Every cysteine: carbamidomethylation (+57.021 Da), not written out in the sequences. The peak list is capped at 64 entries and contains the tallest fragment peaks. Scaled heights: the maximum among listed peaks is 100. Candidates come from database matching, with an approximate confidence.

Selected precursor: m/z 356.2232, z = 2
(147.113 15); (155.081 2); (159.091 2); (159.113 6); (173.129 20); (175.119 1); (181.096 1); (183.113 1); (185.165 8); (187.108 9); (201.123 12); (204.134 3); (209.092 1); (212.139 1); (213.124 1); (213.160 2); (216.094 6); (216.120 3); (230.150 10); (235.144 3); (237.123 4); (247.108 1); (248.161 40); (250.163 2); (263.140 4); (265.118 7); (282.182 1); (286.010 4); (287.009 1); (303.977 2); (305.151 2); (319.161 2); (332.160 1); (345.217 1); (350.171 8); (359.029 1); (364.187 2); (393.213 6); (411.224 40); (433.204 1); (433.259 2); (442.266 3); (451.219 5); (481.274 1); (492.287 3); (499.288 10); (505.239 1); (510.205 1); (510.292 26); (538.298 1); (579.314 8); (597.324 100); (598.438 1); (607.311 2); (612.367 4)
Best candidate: VLGPPTK [99%]
PTMs: none; Bonds covered: 6 of 6; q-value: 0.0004; Species: Bos taurus; Order not shown by the fragments: none
Annotation:
(147.113 15) y1; (155.081 2) none; (159.091 2) none; (159.113 6) none; (173.129 20) none; (175.119 1) none; (181.096 1) none; (183.113 1) none; (185.165 8) a2; (187.108 9) none; (201.123 12) none; (204.134 3) none; (209.092 1) none; (212.139 1) none; (213.124 1) y4-NH3++; (213.160 2) b2; (216.094 6) none; (216.120 3) none; (230.150 10) y2-H2O; (235.144 3) none; (237.123 4) none; (247.108 1) none; (248.161 40) y2; (250.163 2) none; (263.140 4) none; (265.118 7) none; (282.182 1) none; (286.010 4) none; (287.009 1) none; (303.977 2) none; (305.151 2) none; (319.161 2) none; (332.160 1) none; (345.217 1) y3; (350.171 8) none; (359.029 1) none; (364.187 2) none; (393.213 6) none; (411.224 40) none; (433.204 1) none; (433.259 2) none; (442.266 3) y4; (451.219 5) none; (481.274 1) y5-H2O; (492.287 3) none; (499.288 10) y5; (505.239 1) none; (510.205 1) none; (510.292 26) none; (538.298 1) none; (579.314 8) none; (597.324 100) none; (598.438 1) none; (607.311 2) none; (612.367 4) y6

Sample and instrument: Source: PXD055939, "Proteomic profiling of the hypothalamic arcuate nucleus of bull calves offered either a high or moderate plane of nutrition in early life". Sample organism: Bos taurus. The peptides result from digestion with trypsin. Measured on Q Exactive HF (HCD).